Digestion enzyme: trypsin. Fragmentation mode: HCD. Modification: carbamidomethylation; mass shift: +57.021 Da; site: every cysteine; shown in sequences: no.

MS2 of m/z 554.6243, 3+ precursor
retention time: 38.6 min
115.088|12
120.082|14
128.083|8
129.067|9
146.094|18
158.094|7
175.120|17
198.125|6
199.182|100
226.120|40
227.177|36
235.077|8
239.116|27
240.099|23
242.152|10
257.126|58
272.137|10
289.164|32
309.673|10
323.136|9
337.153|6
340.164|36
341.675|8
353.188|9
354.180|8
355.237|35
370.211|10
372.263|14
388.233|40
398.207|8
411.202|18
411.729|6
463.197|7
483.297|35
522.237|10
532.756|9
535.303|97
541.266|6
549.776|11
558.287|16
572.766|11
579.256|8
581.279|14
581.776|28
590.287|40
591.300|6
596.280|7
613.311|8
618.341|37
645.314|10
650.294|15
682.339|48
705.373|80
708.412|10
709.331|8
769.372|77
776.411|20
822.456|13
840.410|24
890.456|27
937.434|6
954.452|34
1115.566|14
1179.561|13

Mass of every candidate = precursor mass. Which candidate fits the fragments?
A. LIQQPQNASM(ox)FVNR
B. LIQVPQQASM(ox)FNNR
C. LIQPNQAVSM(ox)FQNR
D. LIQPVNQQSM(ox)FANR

Which one? A, LIQQPQNASM(ox)FVNR.

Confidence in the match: 99%
Peaks accounted for: 120.08 = immonium F, 158.09 = y1-NH3, 175.12 = y1, 198.13 = internal QP-CO, 199.18 = a2, 226.12 = internal QP, 227.18 = b2, 235.08 = internal SM(ox), 242.15 = internal IQ, 257.13 = internal QQ, 272.14 = y2-NH3, 289.16 = y2, 309.67 = y5-CH4SO++, 340.16 = internal PQN, 341.68 = y5++, 354.18 = internal QQP, 355.24 = b3, 370.21 = internal IQQ, 388.23 = y3, 411.20 = internal PQNA, 483.30 = b4, 532.76 = y9-H2O++, 535.30 = y4, 558.29 = y10-CH4SO++, 581.28 = y10-H2O++, 581.78 = y10-NH3++, 590.29 = y10++, 618.34 = y5-CH4SO, 645.31 = y11-H2O++, 682.34 = y5, 705.37 = y6-CH4SO, 708.41 = b6, 769.37 = y6, 776.41 = y7-CH4SO, 822.46 = b7, 840.41 = y7, 890.46 = y8-CH4SO, 937.43 = y8-NH3, 954.45 = y8, 1115.57 = y10-CH4SO, 1179.56 = y10